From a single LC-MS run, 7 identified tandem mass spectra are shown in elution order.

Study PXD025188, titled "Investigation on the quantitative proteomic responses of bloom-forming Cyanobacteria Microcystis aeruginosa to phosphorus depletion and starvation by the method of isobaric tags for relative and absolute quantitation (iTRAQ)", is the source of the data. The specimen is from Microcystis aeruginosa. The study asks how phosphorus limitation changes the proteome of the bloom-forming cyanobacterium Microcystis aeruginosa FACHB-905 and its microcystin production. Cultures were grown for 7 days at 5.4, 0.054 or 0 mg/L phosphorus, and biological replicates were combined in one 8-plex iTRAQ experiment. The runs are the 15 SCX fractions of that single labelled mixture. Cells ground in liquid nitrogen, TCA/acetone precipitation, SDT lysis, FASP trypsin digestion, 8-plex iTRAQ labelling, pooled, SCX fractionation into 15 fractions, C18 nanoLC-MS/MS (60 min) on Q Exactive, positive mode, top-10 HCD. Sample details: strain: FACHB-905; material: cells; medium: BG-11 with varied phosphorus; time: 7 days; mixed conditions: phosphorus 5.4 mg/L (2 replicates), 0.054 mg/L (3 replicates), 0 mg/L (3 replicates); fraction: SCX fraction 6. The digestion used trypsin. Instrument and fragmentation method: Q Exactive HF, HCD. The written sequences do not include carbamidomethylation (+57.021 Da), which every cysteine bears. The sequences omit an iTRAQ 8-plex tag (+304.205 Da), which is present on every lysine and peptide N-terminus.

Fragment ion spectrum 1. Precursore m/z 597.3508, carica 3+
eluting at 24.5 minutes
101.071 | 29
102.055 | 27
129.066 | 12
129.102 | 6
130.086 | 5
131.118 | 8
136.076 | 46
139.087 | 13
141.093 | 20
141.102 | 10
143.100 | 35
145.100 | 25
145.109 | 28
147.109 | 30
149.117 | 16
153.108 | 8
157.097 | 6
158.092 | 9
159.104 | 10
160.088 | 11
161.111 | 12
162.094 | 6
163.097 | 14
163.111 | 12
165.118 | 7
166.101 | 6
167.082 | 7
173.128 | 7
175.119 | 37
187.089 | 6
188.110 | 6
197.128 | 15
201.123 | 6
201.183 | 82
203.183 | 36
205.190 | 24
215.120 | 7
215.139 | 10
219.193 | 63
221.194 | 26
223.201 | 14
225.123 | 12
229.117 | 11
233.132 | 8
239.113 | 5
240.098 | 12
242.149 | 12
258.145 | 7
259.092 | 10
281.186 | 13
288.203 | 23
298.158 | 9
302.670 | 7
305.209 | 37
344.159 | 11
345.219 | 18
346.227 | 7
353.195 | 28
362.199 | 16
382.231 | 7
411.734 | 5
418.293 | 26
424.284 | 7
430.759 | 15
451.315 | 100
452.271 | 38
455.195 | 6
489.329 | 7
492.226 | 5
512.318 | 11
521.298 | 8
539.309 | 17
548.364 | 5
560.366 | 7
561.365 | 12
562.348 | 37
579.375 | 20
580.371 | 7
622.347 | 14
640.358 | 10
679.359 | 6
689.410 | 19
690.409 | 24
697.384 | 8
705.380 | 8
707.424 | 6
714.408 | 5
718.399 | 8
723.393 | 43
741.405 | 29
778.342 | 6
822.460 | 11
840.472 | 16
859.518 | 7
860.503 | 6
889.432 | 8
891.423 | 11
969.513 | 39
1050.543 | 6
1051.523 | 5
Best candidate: FSTTVELQQK selected as M+1
Confidence: very likely
Close rivals: none
Modified residues: only the fixed ones | Intensity explained: 30% | Measured neutral mass: 1789.031 Da (M+1 peak)
Interpreted peaks:
mz,ion
101.071,immonium Q
102.055,immonium E
305.209,tag ion
424.284,a1
451.315,y1
521.298,b2-H2O
539.309,b2
561.365,y2-H2O
562.348,y2-NH3
579.375,y2
622.347,b3-H2O
640.358,b3
690.409,y3-NH3
707.424,y3
723.393,b4-H2O
741.405,b4
822.460,b5-H2O
840.472,b5
969.513,b6
Likely co-fragmented peptide: LAAEIGAPPSQK [z=3] - b2 489.329, b3 560.366, b4 689.410, b6 859.518, y5 860.503

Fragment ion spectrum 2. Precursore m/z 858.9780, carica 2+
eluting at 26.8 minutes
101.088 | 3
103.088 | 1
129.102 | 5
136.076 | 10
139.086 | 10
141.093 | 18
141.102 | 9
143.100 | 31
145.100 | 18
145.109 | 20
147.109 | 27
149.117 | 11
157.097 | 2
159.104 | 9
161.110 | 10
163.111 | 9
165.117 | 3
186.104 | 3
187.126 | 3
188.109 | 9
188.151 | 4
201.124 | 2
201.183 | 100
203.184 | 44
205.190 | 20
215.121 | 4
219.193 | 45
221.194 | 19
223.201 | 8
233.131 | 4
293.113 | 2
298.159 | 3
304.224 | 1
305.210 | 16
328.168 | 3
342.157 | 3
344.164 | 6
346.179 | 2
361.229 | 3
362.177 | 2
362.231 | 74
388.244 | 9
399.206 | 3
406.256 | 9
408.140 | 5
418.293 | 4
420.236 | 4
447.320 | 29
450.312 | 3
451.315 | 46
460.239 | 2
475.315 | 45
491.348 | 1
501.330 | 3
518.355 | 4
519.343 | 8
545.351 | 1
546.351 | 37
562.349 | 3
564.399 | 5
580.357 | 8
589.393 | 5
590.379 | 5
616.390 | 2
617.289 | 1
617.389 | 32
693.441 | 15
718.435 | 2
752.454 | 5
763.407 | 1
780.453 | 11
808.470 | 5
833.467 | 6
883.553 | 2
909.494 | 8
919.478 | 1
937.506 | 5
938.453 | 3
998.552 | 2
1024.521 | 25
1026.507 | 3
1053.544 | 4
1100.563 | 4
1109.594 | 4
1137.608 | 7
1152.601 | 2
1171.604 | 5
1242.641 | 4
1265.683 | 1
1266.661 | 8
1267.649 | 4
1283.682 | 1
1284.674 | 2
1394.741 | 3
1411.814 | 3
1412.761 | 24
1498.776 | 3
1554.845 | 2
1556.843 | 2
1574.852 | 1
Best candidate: GIAAYEDLEK
Confidence: near certain
Close rivals: none
Modified residues: only the fixed ones | Intensity explained: 41% | Measured neutral mass: 1715.941 Da
Interpreted peaks:
mz,ion
136.076,immonium Y
305.210,tag ion
362.231,b1
408.140,internal YED
447.320,a2
451.315,y1
475.315,b2
518.355,a3
546.351,b3
562.349,y2-H2O
580.357,y2
589.393,a4
617.389,b4
693.441,y3
752.454,a5
780.453,b5
808.470,y4
909.494,b6
937.506,y5
1024.521,b7
1100.563,y6
1137.608,b8
1171.604,y7
1242.641,y8
1266.661,b9

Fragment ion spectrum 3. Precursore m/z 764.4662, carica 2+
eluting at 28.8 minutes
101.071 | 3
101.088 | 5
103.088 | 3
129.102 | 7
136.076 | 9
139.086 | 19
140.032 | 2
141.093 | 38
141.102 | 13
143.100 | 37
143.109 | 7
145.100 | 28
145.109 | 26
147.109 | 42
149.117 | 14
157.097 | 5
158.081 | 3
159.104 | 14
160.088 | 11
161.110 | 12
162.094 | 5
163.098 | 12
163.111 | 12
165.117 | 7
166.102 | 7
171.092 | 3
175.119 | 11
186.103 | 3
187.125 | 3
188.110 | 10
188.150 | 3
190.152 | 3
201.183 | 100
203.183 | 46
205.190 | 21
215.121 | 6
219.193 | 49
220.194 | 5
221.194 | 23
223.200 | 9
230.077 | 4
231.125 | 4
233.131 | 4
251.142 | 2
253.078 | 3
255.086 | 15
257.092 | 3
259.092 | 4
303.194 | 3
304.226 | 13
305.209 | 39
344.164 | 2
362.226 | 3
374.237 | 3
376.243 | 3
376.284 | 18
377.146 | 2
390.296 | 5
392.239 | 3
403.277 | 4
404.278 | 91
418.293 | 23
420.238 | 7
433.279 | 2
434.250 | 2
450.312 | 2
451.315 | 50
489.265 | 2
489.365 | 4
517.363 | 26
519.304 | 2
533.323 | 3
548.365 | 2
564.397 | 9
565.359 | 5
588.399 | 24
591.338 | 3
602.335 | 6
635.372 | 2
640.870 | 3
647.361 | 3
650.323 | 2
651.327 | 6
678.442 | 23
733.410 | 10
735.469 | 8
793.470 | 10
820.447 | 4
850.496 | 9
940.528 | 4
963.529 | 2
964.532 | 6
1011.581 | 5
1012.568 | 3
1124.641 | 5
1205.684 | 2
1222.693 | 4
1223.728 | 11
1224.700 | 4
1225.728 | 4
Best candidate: VIAFDNIK
Confidence: near certain
Close rivals: none
Modified residues: only the fixed ones | Intensity explained: 29% | Measured neutral mass: 1526.918 Da
Interpreted peaks:
mz,ion
305.209,tag ion
376.284,a1
377.146,internal FDN
404.278,b1
451.315,y1
489.365,a2
517.363,b2
564.397,y2
588.399,b3
678.442,y3
735.469,b4
793.470,y4
850.496,b5
940.528,y5
964.532,b6
1011.581,y6
1124.641,y7

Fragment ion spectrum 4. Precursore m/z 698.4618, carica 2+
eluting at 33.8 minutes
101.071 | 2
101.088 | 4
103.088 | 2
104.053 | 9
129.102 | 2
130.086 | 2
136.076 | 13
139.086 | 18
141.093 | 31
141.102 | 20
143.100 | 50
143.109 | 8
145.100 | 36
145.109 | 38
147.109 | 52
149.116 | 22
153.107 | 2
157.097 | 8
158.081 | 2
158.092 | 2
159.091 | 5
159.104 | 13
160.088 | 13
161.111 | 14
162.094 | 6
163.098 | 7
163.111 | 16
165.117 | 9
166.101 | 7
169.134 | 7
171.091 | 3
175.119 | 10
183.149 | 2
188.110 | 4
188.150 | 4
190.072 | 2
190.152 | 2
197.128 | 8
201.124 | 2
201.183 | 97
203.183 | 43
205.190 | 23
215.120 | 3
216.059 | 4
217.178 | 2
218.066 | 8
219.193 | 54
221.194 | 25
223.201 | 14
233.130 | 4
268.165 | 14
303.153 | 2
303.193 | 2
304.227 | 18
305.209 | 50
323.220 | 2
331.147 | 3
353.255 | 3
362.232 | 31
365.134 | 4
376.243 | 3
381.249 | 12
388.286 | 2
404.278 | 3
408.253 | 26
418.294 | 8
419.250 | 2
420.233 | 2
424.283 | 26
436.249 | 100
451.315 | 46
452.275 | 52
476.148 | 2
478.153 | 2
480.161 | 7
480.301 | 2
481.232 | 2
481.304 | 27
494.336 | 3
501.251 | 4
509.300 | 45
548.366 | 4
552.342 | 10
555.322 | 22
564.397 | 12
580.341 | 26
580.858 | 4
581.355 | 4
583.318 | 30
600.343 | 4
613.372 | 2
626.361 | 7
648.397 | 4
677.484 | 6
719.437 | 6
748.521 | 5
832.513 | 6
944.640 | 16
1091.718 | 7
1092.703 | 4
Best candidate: FPVALIK
Confidence: very likely
Close rivals: none
Modified residues: only the fixed ones | Intensity explained: 16% | Measured neutral mass: 1394.909 Da
Interpreted peaks:
mz,ion
305.209,tag ion
424.283,a1
451.315,y1
452.275,b1
564.397,y2
648.397,b3
677.484,y3
719.437,b4
748.521,y4
832.513,b5
944.640,y6

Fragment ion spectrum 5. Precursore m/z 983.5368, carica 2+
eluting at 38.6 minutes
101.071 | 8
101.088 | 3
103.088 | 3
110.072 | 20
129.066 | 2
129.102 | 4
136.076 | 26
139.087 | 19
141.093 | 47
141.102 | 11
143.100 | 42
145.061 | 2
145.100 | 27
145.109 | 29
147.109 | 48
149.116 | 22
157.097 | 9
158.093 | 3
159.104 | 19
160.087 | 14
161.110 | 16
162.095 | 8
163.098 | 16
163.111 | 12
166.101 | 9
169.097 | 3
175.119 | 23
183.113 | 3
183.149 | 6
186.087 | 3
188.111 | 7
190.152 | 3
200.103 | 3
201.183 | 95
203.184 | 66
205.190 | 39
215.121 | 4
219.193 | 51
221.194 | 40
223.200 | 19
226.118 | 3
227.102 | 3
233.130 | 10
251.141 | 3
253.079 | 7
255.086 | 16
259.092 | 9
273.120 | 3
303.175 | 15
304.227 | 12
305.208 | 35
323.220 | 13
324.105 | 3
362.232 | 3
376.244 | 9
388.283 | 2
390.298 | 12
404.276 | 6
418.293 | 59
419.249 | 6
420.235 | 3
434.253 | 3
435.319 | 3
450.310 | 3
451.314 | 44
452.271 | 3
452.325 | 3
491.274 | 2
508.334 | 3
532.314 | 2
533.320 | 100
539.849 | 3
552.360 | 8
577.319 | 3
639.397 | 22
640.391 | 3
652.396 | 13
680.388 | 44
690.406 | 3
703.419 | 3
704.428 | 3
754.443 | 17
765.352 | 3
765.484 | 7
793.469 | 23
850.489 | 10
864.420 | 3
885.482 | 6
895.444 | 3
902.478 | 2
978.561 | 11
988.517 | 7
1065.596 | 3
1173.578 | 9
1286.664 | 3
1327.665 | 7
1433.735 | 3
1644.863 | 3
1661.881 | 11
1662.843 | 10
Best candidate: LDFIGQSFDSTK
Confidence: near certain
Close rivals: none
Modified residues: only the fixed ones | Intensity explained: 30% | Measured neutral mass: 1965.059 Da
Interpreted peaks:
mz,ion
101.071,immonium Q
273.120,internal GQS
305.208,tag ion
390.298,a1
418.293,b1
451.314,y1
533.320,b2
552.360,y2
639.397,y3
652.396,a3
680.388,b3
793.469,b4
850.489,b5
978.561,b6
988.517,y6
1065.596,b7
1173.578,y8
1286.664,y9
1327.665,b9
1433.735,y10

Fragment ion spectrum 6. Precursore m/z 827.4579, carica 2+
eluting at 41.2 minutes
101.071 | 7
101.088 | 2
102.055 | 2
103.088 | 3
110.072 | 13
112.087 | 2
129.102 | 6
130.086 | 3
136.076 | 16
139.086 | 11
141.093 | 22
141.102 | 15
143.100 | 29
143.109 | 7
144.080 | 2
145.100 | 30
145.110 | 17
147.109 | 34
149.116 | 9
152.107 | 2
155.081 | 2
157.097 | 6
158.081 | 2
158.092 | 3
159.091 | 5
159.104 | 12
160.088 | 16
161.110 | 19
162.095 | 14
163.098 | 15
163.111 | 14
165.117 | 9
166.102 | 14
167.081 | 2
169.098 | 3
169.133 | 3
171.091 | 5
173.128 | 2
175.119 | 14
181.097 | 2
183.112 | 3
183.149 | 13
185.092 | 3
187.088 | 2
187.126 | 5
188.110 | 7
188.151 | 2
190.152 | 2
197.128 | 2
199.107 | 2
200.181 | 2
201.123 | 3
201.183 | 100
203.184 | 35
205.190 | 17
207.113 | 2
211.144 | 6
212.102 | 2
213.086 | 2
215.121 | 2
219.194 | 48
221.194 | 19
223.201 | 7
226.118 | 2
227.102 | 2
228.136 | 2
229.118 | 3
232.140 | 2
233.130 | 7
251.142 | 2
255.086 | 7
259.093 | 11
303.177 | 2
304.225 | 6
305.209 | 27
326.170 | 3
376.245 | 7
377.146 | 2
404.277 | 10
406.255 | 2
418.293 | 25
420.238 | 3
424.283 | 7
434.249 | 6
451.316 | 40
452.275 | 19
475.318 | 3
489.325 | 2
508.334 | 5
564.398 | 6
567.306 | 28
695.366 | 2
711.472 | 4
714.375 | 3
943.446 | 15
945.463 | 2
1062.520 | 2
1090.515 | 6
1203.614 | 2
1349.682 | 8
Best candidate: FDFNDFLK
Confidence: very likely
Close rivals: none
Modified residues: only the fixed ones | Intensity explained: 14% | Measured neutral mass: 1652.901 Da
Interpreted peaks:
mz,ion
424.283,a1
451.316,y1
452.275,b1
564.398,y2
567.306,b2
711.472,y3
714.375,b3
943.446,b5
1062.520,a6
1090.515,b6
1203.614,b7

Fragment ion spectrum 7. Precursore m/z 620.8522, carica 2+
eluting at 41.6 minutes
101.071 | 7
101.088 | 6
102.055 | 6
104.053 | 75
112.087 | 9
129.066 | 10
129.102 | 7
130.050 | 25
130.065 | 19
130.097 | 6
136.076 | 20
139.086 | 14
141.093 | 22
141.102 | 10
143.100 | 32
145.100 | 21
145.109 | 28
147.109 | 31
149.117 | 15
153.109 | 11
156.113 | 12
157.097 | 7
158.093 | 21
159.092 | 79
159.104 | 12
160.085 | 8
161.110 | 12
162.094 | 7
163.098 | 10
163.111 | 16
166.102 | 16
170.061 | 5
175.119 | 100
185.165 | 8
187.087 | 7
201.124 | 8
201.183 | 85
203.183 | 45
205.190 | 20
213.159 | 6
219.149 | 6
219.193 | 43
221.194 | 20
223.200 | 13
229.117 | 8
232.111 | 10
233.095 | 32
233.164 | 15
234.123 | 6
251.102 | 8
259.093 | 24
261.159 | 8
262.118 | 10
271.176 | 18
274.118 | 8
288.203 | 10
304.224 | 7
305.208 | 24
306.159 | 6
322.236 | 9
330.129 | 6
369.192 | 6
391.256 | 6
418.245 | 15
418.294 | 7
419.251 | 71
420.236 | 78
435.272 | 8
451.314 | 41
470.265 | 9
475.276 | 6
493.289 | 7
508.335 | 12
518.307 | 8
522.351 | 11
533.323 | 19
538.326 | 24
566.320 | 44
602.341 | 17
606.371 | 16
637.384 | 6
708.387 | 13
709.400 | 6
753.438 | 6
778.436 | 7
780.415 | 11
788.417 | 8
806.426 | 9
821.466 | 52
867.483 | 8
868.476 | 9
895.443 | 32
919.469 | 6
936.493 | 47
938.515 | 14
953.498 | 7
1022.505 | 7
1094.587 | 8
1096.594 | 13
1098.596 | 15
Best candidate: DLSWFLR
Confidence: very likely
Close rivals: none
Modified residues: only the fixed ones | Intensity explained: 26% | Measured neutral mass: 1239.690 Da
Interpreted peaks:
mz,ion
112.087,immonium R-NH3
158.093,y1-NH3
159.092,immonium W
175.119,y1
271.176,y2-NH3
288.203,y2
418.245,y3-NH3
420.236,b1
435.272,y3
533.323,b2
602.341,b3-H2O
708.387,y5
778.436,a4
788.417,b4-H2O
806.426,b4
821.466,y6
953.498,b5